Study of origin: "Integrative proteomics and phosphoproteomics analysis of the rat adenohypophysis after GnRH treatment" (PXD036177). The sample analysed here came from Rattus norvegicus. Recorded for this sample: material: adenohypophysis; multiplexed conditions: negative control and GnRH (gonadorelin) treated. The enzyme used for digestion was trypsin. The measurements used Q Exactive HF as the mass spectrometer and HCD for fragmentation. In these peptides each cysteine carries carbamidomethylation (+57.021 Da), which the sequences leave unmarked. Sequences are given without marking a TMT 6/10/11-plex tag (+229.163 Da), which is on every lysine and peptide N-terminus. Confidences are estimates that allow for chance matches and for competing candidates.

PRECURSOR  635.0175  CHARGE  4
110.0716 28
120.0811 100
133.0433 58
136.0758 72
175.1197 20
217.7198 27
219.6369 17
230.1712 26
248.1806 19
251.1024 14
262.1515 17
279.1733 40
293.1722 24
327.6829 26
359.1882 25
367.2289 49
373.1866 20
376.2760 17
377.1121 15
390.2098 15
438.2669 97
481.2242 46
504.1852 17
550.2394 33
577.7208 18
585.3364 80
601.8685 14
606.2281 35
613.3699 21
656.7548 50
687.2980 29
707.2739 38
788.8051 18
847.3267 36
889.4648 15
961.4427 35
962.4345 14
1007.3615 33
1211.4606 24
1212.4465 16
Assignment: HAFCTDYTTGFCCHCQSR [99%]
Intensity explained: 81%
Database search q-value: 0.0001
From protein: Nidogen-2 (Nid2, B5DFC9)
Location: 514-531
Protein's organism: Rattus norvegicus
Residues whose order the peaks leave open: T5-D6
Peak labels:
110.0716 28 [imm H]
120.0811 100 [imm F]
133.0433 58 [imm C(cam)]
136.0758 72 [imm Y]
175.1197 20 [y1+]
217.7198 27 [?]
219.6369 17 [b2++]
230.1712 26 [whole tag]
248.1806 19 [?]
251.1024 14 [?]
262.1515 17 [y2+]
279.1733 40 [?]
293.1722 24 [b3++]
327.6829 26 [?]
359.1882 25 [?]
367.2289 49 [b1+]
373.1866 20 [b4++]
376.2760 17 [?]
377.1121 15 [CTD internal]
390.2098 15 [y3+]
438.2669 97 [b2+]
481.2242 46 [b6++]
504.1852 17 [y7++]
550.2394 33 [y4+]
577.7208 18 [y8++]
585.3364 80 [b3+]
601.8685 14 [?]
606.2281 35 [y9++]
613.3699 21 [?]
656.7548 50 [y10++]
687.2980 29 [y5+]
707.2739 38 [y11++]
788.8051 18 [y12++]
847.3267 36 [y6+]
889.4648 15 [?]
961.4427 35 [b6+]
962.4345 14 [?]
1007.3615 33 [y7+]
1211.4606 24 [y9+]
1212.4465 16 [?]